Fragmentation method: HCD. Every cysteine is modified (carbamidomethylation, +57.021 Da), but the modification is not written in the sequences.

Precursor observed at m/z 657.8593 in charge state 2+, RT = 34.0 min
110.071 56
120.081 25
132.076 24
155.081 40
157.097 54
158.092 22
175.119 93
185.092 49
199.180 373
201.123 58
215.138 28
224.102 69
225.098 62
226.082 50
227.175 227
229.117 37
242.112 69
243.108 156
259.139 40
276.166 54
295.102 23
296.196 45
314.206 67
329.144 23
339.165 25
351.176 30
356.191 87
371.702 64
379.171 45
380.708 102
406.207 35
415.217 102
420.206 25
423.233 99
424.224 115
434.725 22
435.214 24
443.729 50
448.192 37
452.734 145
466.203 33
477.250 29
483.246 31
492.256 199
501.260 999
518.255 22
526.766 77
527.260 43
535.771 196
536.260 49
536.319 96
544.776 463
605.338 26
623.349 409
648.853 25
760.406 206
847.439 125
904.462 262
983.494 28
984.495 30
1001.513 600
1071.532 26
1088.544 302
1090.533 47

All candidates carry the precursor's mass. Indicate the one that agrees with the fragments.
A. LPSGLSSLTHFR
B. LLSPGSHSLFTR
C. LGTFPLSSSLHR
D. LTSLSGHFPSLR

Chosen: B (LLSPGSHSLFTR). Matches among the b and y ions: 5 for A, 17 for B, 1 for C and 2 for D.

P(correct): 99%
Fragment matches: 501.260 -> y9 2+, 1001.513 -> y9, 544.776 -> y10 2+, 623.349 -> y5, 199.180 -> a2, 1088.544 -> y10, 904.462 -> y8, 227.175 -> b2, 760.406 -> y6, 492.256 -> y9-H2O 2+, 535.771 -> y10-H2O 2+, 452.734 -> y8 2+, 847.439 -> y7, 424.224 -> y7 2+, 380.708 -> y6 2+, 415.217 -> y7-H2O 2+, 423.233 -> y3, 536.319 -> y4, 175.119 -> y1, 224.102 -> internal SPG-H2O, 242.112 -> internal SPG, 314.206 -> b3, 371.702 -> y6-H2O 2+, 225.098 -> internal SH, 201.123 -> internal LS, 110.071 -> imm. H, 157.097 -> internal SP-CO, 276.166 -> y2, 443.729 -> y8-H2O 2+, 185.092 -> internal SP, 536.260 -> y10-NH3 2+, 379.171 -> internal PGSH, 296.196 -> b3-H2O, 155.081 -> internal PG, 259.139 -> y2-NH3, 406.207 -> y3-NH3, 466.203 -> internal PGSHS, 984.495 -> y9-NH3, 983.494 -> y9-H2O, 605.338 -> y5-H2O, 648.853 -> p-H2O 2+, 120.081 -> imm. F, 329.144 -> internal SPGS, 158.092 -> y1-NH3